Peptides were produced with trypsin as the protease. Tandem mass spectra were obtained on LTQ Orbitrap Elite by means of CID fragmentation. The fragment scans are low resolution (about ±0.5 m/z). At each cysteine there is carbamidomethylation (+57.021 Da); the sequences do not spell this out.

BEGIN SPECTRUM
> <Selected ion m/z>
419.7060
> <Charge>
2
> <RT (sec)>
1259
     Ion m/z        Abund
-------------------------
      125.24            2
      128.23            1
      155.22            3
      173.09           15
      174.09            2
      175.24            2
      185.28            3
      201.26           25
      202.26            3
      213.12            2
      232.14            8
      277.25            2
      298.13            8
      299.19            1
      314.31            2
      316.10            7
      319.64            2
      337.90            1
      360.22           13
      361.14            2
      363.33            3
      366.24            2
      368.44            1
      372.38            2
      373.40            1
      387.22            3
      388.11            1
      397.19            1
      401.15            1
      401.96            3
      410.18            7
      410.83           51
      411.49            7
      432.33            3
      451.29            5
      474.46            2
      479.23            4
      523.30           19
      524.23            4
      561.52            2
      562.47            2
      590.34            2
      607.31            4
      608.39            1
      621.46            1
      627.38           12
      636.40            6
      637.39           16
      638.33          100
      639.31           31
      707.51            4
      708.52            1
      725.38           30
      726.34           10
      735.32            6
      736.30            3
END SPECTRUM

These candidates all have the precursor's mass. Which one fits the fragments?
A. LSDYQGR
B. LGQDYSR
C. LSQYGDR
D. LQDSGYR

A, LSDYQGR. Matches among the b and y ions: 12 for A, 4 for B, 6 for C and 5 for D.

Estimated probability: 99%
Explained peaks:
173.09	a2
201.26	b2
232.14	y2
298.13	b3-H2O
316.10	b3
319.64	y5++
360.22	y3
361.14	y3 iso1
363.33	y6++
410.83	prec-H2O++
451.29	a4
479.23	b4
523.30	y4
524.23	y4 iso1
607.31	b5
608.39	b5 iso1
636.40	a6
638.33	y5
639.31	y5 iso1
725.38	y6
726.34	y6 iso1